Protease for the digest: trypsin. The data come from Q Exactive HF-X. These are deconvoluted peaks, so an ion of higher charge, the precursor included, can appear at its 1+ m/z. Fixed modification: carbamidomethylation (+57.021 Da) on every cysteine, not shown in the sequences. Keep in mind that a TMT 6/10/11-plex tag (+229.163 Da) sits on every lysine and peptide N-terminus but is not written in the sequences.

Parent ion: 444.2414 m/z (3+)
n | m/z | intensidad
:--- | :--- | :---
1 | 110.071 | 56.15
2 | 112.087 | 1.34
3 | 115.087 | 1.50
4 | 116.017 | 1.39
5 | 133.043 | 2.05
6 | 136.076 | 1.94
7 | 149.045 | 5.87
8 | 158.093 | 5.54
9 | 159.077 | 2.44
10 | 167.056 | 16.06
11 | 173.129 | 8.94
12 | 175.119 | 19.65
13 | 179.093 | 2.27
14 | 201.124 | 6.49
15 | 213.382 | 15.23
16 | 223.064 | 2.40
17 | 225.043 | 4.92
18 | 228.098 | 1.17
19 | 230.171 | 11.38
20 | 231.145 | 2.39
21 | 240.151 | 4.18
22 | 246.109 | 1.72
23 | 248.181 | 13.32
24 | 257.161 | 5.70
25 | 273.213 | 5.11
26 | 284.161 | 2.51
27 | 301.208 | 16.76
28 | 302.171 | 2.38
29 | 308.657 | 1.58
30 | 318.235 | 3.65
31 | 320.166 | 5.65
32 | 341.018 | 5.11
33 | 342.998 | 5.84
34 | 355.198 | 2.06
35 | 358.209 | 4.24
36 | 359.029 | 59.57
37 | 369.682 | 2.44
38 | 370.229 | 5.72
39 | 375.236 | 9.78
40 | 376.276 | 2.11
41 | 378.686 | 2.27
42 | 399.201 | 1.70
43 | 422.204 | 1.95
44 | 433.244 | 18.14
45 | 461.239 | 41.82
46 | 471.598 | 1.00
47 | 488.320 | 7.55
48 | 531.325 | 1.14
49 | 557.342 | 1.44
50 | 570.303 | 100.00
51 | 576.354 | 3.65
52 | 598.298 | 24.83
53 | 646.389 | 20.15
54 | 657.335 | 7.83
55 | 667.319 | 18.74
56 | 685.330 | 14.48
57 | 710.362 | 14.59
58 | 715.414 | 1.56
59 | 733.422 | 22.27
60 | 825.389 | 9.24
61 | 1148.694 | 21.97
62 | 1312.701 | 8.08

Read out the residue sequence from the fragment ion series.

The precursor's neutral mass is 1329.702 Da, given m/z 444.2414 and charge 3+.

The y series is read from the C-terminus and starts from water plus a proton (19.018):
y1 175.119: +156.101 = R
y3 375.236: +200.117 = a gap that could be L/I + S, or T + V
y4 488.320: +113.084 = L/I
y6 646.389: +158.069 = a gap that could be A + S, or G + T
y7 733.422: +87.033 = S
From the final y ion to the full peptide (MH+): 597.29 = an unassigned stretch

b series, read from the N-terminus, beginning at a proton (1.007):
b1 301.208: +300.201 = A with the terminal +229.16
b2 461.239: +160.031 = C(+57.02)
b3 598.298: +137.059 = H
b4 685.330: +87.032 = S

These steps get as far as ACHS(158.069 Da)L(200.117 Da)R, leaving the gaps open. Each L may be isoleucine.

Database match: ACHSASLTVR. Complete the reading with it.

158.069 Da is AS, whose residues add up to 158.069.
200.117 Da is TV, whose residues add up to 200.116.
Peptide mass: 1329.703 Da (calculated).

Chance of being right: 0.99
Labelled peaks: 110.07 [immonium H] | 112.09 [immonium R-NH3] | 133.04 [immonium C(cam)] | 158.09 [y1-NH3] | 159.08 [SA internal] | 173.13 [SL-CO internal] | 175.12 [y1] | 201.12 [SL internal] | 228.10 [SAS-H2O internal] | 230.17 [intact tag] | 246.11 [SAS internal] | 257.16 [y2-NH3] | 273.21 [a1] | 284.16 [SLT-H2O internal] | 301.21 [b1] | 302.17 [SLT internal] | 358.21 [y3-NH3] | 369.68 [b5-H2O(2+)] | 375.24 [y3] | 378.69 [b5(2+)] | 422.20 [b6(2+)] | 433.24 [a2] | 461.24 [b2] | 488.32 [y4] | 557.34 [y5-H2O] | 570.30 [a3] | 598.30 [b3] | 646.39 [y6] | 657.34 [a4] | 667.32 [b4-H2O] | 685.33 [b4] | 715.41 [y7-H2O] | 733.42 [y7] | 825.39 [b6-H2O]